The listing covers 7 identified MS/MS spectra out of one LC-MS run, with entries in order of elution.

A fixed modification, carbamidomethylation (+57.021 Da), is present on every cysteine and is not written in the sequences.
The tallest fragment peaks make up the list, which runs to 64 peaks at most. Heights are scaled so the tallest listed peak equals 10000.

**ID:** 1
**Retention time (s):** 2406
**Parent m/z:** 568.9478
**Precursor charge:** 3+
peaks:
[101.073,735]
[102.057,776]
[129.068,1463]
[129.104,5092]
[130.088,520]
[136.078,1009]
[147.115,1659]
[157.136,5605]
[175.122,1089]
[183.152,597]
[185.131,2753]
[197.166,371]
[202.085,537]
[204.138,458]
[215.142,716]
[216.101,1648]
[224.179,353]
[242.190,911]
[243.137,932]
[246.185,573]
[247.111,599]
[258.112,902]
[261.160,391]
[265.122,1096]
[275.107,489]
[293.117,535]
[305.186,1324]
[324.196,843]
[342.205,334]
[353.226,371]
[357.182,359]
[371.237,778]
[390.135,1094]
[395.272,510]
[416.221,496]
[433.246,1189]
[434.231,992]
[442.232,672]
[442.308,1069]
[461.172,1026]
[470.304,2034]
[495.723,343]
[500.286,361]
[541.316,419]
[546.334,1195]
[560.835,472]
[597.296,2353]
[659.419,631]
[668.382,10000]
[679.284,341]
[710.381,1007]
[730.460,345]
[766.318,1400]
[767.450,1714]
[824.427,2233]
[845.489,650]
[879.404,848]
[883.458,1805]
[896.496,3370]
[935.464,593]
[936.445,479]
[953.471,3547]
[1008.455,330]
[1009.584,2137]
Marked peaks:
147.12 → y1 +K
541.32 → y5
883.46 → y8 +PNM
442.23 → y8^2+
216.10 → b2 +TN
416.22 → b4 +LS
129.10 → y1-H2O
130.09 → y1-NH3
102.06 → imm(E)
136.08 → imm(Y)
Suggested sequence: TNLSNYEPNMHGSLK
Confidence: very likely, 90%
Other candidates: none
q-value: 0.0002
Protein: Quinol oxidase subunit 2 (qoxA, A0A1D2L6J8)
Precursor neutral mass: 1703.822 Da
Residues whose order the peaks leave open: T1-N2, L3-S4, N5-E7, P8-M10, H11-L14
Apparently also in the isolation window: KLEVPAPIDR, charge 2, m/z 569.34; its peaks: y1 175.12, b2 242.19, b3 371.24, b4 470.30, y4 500.29, y6 668.38, y7 767.45, y8 896.50, y9 1009.58

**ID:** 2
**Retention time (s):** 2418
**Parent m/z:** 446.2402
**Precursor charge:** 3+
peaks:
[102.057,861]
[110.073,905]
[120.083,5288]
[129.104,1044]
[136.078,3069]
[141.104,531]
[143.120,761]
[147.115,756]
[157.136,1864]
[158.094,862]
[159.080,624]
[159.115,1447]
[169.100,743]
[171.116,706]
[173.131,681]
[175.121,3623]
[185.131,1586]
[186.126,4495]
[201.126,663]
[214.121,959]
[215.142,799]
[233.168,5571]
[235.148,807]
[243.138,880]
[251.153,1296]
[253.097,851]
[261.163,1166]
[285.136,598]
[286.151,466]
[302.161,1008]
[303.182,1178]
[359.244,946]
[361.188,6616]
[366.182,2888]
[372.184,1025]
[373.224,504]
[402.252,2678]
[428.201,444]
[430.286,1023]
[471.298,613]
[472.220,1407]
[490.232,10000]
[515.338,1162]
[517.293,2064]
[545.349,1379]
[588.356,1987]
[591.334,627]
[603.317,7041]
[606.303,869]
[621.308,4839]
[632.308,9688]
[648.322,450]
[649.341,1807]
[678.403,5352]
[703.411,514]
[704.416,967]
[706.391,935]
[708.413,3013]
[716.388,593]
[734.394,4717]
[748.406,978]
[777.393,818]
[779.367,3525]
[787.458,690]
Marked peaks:
175.12 → y1 +R
361.19 → y3 +GE
490.23 → y4 +E
603.32 → y5 +I
302.16 → y5^2+
251.15 → b2 +LH
366.18 → b3 +D
621.31 → b6 +PTG
734.39 → b7 +I
158.09 → y1-NH3
286.15 → y2-H2O
472.22 → y4-H2O
716.39 → b7-H2O
102.06 → imm(E)
110.07 → imm(H)
Suggested sequence: LHDPTGIIEGER
Confidence: near certain, 99%
Other candidates: none
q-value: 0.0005
Precursor neutral mass: 1335.699 Da
Residues whose order the peaks leave open: L1-H2, P4-G6, G10-E11
Apparently also in the isolation window: KGATAYGVASALAR, charge 3, m/z 445.92; its peaks: b2 186.13, y3 359.24, y4 430.29, y6 588.36, b7 649.34, b8 748.41

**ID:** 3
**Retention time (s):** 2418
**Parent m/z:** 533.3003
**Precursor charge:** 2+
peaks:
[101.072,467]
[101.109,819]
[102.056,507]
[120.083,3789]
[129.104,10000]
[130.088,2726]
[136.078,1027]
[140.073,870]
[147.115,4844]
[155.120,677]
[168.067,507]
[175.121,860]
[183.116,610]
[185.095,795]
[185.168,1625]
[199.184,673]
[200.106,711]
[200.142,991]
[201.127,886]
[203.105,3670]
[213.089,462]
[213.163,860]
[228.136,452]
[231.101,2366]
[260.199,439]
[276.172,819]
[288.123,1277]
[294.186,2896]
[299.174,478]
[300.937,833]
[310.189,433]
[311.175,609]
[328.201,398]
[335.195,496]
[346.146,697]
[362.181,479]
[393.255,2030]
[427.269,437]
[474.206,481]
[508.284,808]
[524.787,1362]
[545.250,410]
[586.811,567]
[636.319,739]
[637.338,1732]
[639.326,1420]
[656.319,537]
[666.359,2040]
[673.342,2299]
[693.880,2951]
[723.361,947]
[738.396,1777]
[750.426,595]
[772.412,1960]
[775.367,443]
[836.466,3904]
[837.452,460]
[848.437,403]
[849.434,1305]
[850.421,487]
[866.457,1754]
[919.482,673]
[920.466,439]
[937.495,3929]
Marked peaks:
147.12 → y1 +K
294.19 → y2 +F
393.26 → y3 +V
508.28 → y4 +D
639.33 → y5 +M
738.40 → y6 +V
866.46 → y7 +Q
937.50 → y8 +A
200.14 → b2 +KA
328.20 → b3 +Q
427.27 → b4 +V
673.34 → b6 +MD
772.41 → b7 +V
919.48 → b8 +F
129.10 → y1-H2O
130.09 → y1-NH3
849.43 → y7-NH3
920.47 → y8-NH3
183.12 → b2-NH3
310.19 → b3-H2O
311.18 → b3-NH3
656.32 → b6-NH3
101.11 → a1
524.79 → parent-NH3^2+
200.11 → internal AQ
228.14 → internal QV
299.17 → internal AQV
346.15 → internal VMD
474.21 → internal QVMD
101.07 → imm(Q)
120.08 → imm(F)
Suggested sequence: KAQVMDVFK
Confidence: near certain, 99%
Other candidates: none
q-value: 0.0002
Precursor neutral mass: 1064.586 Da
Residues whose order the peaks leave open: none

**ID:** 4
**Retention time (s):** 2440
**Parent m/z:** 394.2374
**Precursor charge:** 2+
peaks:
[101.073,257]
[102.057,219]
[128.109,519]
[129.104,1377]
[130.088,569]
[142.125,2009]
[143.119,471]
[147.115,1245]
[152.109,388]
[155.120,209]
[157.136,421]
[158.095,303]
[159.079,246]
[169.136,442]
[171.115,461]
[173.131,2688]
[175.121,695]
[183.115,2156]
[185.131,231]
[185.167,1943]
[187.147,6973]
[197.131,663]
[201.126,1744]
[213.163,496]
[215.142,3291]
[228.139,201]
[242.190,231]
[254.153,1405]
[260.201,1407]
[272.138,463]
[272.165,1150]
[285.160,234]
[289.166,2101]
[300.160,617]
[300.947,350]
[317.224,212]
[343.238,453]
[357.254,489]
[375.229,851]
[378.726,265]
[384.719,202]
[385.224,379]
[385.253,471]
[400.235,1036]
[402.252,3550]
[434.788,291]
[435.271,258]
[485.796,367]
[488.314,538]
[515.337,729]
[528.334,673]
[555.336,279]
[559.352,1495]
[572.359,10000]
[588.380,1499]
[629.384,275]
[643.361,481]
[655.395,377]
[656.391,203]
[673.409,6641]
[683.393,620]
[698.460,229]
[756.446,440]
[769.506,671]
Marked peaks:
147.12 → y1 +K
260.20 → y2 +I
375.23 → y3 +D
488.31 → y4 +L
559.35 → y5 +A
300.16 → b3 +EVA
129.10 → y1-H2O
130.09 → y1-NH3
242.19 → y2-H2O
102.06 → a1
201.13 → a2
272.17 → a3
Suggested sequence: EVALDIK
Confidence: very likely, 85%
Other candidates: none
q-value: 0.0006
Precursor neutral mass: 786.460 Da
Residues whose order the peaks leave open: E1-V2
Apparently also in the isolation window: ITGLLGGR, charge 2, m/z 393.75; its peaks: y1 175.12, b2 215.14, y3 289.17, y4 402.25, y5 515.34, y6 572.36, y7 673.41

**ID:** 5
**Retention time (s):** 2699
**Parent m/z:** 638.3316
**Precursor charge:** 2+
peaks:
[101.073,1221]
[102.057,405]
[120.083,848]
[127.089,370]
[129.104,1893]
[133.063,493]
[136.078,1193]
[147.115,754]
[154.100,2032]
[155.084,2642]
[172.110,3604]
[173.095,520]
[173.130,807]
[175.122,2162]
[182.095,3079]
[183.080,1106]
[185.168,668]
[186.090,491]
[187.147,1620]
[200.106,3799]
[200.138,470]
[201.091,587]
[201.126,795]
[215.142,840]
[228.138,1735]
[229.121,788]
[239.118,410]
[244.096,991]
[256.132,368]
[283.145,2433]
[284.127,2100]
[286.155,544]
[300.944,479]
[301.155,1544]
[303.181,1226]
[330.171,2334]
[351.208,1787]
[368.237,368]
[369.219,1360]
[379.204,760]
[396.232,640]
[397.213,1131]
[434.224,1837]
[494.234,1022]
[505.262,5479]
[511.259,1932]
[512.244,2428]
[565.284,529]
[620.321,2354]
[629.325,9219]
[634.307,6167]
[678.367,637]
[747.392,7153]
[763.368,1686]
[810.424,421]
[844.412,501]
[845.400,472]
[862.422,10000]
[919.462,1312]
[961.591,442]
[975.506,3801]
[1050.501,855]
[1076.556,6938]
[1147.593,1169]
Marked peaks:
175.12 → y1 +R
303.18 → y2 +Q
434.22 → y3 +M
505.26 → y4 +A
634.31 → y5 +E
747.39 → y6 +L
862.42 → y7 +D
975.51 → y8 +L
1076.56 → y9 +T
1147.59 → y10 +A
200.11 → b2 +QA
301.16 → b3 +T
286.16 → y2-NH3
844.41 → y7-H2O
845.40 → y7-NH3
182.10 → b2-H2O
183.08 → b2-NH3
283.15 → b3-H2O
284.13 → b3-NH3
396.23 → b4-H2O
397.21 → b4-NH3
511.26 → b5-H2O
512.24 → b5-NH3
101.07 → a1
172.11 → a2
629.33 → parent-H2O^2+
155.08 → internal AT-H2O
173.10 → internal AT
187.15 → internal TL-CO
201.09 → internal EA
201.13 → internal LD-CO
215.14 → internal TL
229.12 → internal LD
330.17 → internal TLD
102.06 → imm(E)
Suggested sequence: QATLDLEAMQR
Confidence: near certain, 99%
Other candidates: none
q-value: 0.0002
Precursor neutral mass: 1274.649 Da
Residues whose order the peaks leave open: none

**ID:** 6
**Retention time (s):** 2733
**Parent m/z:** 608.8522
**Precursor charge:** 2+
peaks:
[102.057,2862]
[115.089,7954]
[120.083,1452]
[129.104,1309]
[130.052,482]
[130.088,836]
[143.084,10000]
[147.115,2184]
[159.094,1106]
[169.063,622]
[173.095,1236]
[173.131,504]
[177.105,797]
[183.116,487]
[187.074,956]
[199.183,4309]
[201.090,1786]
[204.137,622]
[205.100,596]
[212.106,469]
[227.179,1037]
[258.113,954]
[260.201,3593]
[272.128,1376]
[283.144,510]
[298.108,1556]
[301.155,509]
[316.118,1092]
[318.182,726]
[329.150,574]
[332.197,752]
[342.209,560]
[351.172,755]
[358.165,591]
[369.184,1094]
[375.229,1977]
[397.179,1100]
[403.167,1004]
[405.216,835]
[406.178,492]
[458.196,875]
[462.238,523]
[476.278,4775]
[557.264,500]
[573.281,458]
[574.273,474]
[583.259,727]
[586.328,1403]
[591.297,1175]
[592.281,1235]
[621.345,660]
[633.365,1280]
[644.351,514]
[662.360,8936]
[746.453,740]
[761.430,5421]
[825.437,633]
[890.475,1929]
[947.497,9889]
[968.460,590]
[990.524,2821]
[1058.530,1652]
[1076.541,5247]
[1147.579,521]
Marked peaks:
147.12 → y1 +K
332.20 → y3 +NA
633.37 → y6 +STI
746.45 → y7 +L
990.52 → y9 +DE
227.18 → b2 +LI
342.21 → b3 +D
129.10 → y1-H2O
130.09 → y1-NH3
199.18 → a2
102.06 → imm(E)
Suggested sequence: LIDELSTINAK
Confidence: very likely, 90%
Other candidates: none
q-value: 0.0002
Protein: DNA mismatch repair protein MutS (mutS, A0A1D2LYB1)
Precursor neutral mass: 1215.690 Da
Residues whose order the peaks leave open: S6-I8, N9-A10
Apparently also in the isolation window: AAEGEVWTDLK, charge 2, m/z 609.81; its peaks: b2 143.08, y2 260.20, b3 272.13, b4 329.15, y3 375.23, b5 458.20, y4 476.28, b6 557.26, y5 662.36, y6 761.43, y7 890.48, y8 947.50, y9 1076.54, y10 1147.58

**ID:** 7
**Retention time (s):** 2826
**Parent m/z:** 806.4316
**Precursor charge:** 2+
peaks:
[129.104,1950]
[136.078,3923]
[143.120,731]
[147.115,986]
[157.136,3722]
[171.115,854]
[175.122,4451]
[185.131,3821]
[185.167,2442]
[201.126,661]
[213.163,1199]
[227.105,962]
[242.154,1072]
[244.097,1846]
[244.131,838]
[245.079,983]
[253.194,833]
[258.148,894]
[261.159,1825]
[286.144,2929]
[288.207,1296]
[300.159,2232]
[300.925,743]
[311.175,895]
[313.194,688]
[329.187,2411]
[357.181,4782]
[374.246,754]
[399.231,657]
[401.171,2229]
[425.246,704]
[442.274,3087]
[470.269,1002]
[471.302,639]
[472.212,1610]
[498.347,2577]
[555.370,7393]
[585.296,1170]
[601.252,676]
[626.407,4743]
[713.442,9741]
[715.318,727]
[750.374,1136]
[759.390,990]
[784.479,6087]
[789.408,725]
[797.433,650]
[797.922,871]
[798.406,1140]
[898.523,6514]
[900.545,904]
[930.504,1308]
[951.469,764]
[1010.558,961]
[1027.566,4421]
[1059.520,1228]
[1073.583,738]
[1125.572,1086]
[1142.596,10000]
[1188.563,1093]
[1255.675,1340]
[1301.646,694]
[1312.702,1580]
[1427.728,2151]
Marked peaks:
175.12 → y1 +R
1027.57 → y9
1142.60 → y10 +D
1255.68 → y11 +I
242.15 → b2 +LQ
357.18 → b3 +D
470.27 → b4 +I
585.30 → b5 +D
797.43 → b7 +VI
1010.56 → y9-NH3
1125.57 → y10-NH3
329.19 → a3
442.27 → a4
797.92 → parent-NH3^2+
472.21 → internal QDID
136.08 → imm(Y)
Suggested sequence: LQDIDVIYYVAGSR
Confidence: very likely, 90%
Other candidates: none
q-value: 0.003
Protein: SDR family oxidoreductase (KIJ12_07155, A0A9Q3SZF7)
Precursor neutral mass: 1610.849 Da
Residues whose order the peaks leave open: L1-Q2, V6-I7, Y8-S13

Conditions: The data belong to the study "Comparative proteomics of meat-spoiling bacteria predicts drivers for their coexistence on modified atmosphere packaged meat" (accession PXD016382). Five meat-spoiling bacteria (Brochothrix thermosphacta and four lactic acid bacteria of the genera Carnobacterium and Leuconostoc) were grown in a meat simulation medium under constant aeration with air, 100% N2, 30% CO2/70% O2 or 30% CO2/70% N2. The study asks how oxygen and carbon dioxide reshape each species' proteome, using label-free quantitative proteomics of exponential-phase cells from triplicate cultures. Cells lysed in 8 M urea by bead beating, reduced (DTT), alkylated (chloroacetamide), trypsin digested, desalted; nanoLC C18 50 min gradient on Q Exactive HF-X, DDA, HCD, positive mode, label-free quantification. Recorded for this sample: material: bacterial cells; medium: meat simulation medium; time: exponential growth phase. Protease for the digest: trypsin. Tandem mass spectra were obtained on Q Exactive HF-X by means of HCD fragmentation.